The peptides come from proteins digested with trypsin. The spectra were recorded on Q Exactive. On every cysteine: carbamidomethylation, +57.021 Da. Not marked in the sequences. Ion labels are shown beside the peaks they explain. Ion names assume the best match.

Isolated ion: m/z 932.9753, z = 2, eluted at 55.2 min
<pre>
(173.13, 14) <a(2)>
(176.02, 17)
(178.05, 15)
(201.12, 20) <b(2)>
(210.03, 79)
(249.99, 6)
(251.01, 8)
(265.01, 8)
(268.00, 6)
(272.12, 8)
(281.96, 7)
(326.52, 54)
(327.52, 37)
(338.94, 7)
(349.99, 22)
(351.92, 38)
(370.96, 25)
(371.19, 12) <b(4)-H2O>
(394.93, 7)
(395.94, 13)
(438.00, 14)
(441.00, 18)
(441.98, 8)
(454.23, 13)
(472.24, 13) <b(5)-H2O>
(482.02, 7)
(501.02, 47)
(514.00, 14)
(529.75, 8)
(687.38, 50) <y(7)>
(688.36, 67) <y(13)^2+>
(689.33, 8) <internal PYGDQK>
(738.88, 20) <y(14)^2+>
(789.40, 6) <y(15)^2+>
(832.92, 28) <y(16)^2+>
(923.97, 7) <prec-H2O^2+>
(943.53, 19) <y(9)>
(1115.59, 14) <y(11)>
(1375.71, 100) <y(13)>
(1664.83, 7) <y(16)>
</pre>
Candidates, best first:
  TVSTTPYGDQKPGTSGLR (90%)
Modifications: none | Chemical formula: C79H129N23O29 | Monoisotopic mass: 1863.9327 Da | Explained intensity: 44% | Bond coverage: 7 of 17 | Observed mass: 1863.936 Da